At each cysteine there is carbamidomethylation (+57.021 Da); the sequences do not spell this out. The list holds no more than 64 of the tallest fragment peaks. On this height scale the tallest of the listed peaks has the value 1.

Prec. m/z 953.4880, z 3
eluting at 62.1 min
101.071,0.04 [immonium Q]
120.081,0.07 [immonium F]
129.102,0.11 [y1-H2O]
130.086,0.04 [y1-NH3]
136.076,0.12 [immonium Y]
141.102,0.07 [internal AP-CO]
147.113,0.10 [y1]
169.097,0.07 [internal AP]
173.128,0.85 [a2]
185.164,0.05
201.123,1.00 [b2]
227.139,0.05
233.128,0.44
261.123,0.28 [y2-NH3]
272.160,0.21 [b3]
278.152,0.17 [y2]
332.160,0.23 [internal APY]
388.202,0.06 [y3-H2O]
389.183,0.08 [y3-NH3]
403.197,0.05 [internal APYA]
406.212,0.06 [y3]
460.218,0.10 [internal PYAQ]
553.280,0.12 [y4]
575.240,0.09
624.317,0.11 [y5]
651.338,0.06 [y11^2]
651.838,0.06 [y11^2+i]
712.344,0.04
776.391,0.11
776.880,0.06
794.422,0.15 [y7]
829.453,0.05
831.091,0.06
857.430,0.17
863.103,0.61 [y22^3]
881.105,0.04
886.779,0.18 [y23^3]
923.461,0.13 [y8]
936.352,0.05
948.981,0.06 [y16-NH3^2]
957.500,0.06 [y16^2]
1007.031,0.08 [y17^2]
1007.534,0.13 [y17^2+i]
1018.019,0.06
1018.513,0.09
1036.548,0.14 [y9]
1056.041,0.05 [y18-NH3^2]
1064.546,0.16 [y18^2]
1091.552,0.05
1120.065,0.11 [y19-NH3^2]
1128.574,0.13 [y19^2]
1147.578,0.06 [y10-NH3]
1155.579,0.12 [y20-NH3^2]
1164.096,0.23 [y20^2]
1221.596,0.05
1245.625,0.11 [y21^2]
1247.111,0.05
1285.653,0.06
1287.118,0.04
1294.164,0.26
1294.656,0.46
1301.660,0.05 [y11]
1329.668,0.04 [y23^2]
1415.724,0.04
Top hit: SLAPYAQDVQEKLNHQLEGLAFQMK
Estimated probability: 0.99
Elemental formula: C127H200N34O39S
Calculated mass: 2857.4433 Da
Error: -0.4 ppm
Share of listed intensity explained: 74%
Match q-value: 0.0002
Source protein: Apolipoprotein A-IV (APOA4, M3W955)
Neutral mass: 2857.442 Da
Order not shown by the fragments: S1-L2, Q10-N14, H15-Q16, G19-L20

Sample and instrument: Sample organism: Felis catus. Sample conditions: strain: domestic short hair; material: kidney; health: AA amyloidosis with renal failure; setting: animal shelter. Enzyme used for proteolysis: trypsin. For these measurements the instrument was Q Exactive and fragmentation was done by HCD.